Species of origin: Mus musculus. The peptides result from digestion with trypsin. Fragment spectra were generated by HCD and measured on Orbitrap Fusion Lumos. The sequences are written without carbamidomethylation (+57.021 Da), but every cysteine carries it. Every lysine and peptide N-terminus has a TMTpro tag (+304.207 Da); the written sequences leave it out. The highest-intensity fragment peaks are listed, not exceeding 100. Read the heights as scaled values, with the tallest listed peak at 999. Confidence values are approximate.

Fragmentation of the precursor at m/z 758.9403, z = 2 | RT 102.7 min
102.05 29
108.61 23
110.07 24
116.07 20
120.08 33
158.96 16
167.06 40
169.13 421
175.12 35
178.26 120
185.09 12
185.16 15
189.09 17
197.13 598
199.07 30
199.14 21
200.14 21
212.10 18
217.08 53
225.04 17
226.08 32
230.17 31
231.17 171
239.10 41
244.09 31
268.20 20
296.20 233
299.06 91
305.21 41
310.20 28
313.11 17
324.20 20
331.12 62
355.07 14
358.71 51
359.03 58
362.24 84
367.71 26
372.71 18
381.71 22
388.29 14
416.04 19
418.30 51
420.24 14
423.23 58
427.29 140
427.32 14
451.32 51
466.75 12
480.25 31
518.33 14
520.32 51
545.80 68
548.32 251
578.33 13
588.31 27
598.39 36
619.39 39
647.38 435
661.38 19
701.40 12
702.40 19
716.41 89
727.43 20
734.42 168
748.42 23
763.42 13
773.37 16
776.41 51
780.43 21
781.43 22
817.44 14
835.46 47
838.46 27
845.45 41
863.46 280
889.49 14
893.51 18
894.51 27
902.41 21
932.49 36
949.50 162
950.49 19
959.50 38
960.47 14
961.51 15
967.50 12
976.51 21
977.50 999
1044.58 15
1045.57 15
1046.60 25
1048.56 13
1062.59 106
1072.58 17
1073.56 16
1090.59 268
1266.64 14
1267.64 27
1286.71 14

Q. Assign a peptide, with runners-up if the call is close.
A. GWVSENIPVVI
Match confidence: 0.99

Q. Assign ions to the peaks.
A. y2 = 231.17, y4 = 427.29, b1 = 362.24, b2 = 548.32, b3 = 647.38, b4 = 734.42, b5 = 863.46, b6 = 977.50, b7 = 1090.59, b9 = 1286.71, b4-H2O = 716.41, b5-H2O = 845.45, b6-H2O = 959.50, b6-NH3 = 960.47, b7-H2O = 1072.58, b7-NH3 = 1073.56, a2 = 520.32, a3 = 619.39, a5 = 835.46, a6 = 949.50, a7 = 1062.59, int. PV-CO = 169.13, int. SE-CO = 189.09, int. PV = 197.13, int. SE-H2O = 199.07, int. VV = 199.14, int. SE = 217.08, int. EN-H2O = 226.08, int. EN = 244.09, int. PVV = 296.20, int. SEN-H2O = 313.11, int. SEN = 331.12, Imm-E = 102.05, intact tag = 305.21